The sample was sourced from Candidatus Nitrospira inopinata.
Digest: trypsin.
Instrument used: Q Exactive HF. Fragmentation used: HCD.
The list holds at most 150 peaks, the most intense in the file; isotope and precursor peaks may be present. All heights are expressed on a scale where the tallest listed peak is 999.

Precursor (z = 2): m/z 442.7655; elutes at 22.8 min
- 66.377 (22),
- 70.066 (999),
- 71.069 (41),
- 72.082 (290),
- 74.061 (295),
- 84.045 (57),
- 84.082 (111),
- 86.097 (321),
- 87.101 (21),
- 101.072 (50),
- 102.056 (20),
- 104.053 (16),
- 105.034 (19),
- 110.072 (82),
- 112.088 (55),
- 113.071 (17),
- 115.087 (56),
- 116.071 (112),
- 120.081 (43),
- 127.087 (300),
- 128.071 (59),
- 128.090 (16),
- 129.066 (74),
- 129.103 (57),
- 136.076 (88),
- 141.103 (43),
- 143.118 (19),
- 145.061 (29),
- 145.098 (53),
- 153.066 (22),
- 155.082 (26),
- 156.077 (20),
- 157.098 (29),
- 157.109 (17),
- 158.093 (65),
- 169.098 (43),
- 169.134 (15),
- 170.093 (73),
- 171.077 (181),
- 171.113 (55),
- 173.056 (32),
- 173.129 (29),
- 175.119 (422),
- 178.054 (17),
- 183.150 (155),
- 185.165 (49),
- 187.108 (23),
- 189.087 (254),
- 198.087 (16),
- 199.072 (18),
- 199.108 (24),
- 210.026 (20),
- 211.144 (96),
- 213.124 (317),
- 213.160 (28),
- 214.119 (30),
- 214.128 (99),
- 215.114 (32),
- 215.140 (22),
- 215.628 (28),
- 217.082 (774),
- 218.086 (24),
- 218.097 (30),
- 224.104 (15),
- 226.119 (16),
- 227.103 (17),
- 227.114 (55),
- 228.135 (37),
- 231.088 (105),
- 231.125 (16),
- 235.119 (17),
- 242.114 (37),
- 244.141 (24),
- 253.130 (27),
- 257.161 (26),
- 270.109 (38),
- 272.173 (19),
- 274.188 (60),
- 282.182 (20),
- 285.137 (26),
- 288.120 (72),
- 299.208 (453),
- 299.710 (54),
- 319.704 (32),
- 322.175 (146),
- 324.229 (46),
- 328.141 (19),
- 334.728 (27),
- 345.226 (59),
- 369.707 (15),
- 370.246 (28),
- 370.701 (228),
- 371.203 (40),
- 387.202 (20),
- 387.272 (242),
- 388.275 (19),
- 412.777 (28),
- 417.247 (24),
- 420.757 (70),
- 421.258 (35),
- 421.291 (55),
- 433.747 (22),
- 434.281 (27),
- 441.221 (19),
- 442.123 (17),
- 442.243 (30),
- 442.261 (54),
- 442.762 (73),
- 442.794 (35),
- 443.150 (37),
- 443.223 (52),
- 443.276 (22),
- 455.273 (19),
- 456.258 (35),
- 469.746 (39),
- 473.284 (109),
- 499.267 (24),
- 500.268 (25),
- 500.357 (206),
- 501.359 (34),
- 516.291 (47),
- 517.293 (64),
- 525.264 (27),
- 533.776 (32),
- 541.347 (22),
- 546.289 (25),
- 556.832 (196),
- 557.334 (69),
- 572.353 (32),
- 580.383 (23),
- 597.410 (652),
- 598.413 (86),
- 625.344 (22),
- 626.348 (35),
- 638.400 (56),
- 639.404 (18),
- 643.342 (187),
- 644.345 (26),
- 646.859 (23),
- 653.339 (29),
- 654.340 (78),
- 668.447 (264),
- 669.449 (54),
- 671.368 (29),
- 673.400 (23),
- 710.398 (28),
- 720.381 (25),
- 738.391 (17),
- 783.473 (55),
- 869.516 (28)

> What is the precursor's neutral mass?
Take the m/z, subtract 1.00728, multiply what remains by 2, and you get 883.516 Da.

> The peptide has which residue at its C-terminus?
Arginine (R)

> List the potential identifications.
TDAPILVR (99%)

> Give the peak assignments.
immonium P (70.066) | immonium P 13C (71.069) | immonium V (72.082) | a1+ (74.061) | immonium L/I (86.097) | immonium L/I 13C (87.101) | immonium R-NH3 (112.088) | internal AP-CO (141.103) | y1-H2O+ (157.109) | y1-NH3+ (158.093) | internal AP (169.098) | y1+ (175.119) | internal PI-CO (183.150) | internal LV-CO (185.165) | a2+ (189.087) | b2-H2O+ (199.072) | internal PI (211.144) | internal LV (213.160) | b2+ (217.082) | b2+ 13C (218.086) | y2-NH3+ (257.161) | b3-H2O+ (270.109) | y2+ (274.188) | internal API (282.182) | b3+ (288.120) | y5++ (299.208) | y5++ 13C (299.710) | internal PIL (324.229) | y6++ (334.728) | y3-NH3+ (370.246) | y3+ (387.272) | y3+ 13C (388.275) | precursor++ (442.762) | y4+ (500.357) | y4+ 13C (501.359) | y5-NH3+ (580.383) | y5+ (597.410) | y5+ 13C (598.413) | y6+ (668.447) | y6+ 13C (669.449) | y7+ (783.473)

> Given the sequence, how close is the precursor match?
m/z calculated: 442.7636. Resulting error: +4.2 ppm.

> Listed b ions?
b2 and b3.